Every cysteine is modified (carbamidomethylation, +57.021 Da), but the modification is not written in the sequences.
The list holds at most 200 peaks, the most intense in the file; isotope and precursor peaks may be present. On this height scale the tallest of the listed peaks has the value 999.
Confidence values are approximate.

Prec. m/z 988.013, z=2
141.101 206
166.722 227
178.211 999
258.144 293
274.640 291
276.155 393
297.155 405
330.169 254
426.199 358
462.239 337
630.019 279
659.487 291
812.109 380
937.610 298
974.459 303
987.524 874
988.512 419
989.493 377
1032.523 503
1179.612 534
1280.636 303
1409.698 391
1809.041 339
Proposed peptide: LGVPAQETFQTIDLWEK - 90%
Molecular formula: C91H139N21O28 | Calculated monoisotopic mass: 1974.0098 Da | Intensity explained: 39% | Bond coverage: 6 of 16 | Protein: Myophilin-like (LOC113500474, A0A7E5W9D7) | Measured neutral mass: 1974.011 Da | Order taken from the database: L1-Q6, Q10-L14, E16-K17
Peak labels:
y9: 1179.612
y8: 1032.523
int(PAQ): 297.155
y2: 276.155
y11: 1409.698
int(PAQE): 426.199
y3: 462.239
y10: 1280.636
y2-H2O: 258.144

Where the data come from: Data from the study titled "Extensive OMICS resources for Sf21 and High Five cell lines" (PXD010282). Species in the dataset: Spodoptera frugiperda and Trichoplusia ni. Sample details: strain: High Five; material: cells; extract: tryptic peptides, high pH reversed-phase prefractionated; method: MaxQuant Andromeda peak list, HCD FTMS. Enzymatic digestion was performed using trypsin. Fragment peaks have been charge-reduced to 1+ wherever their charge could be determined.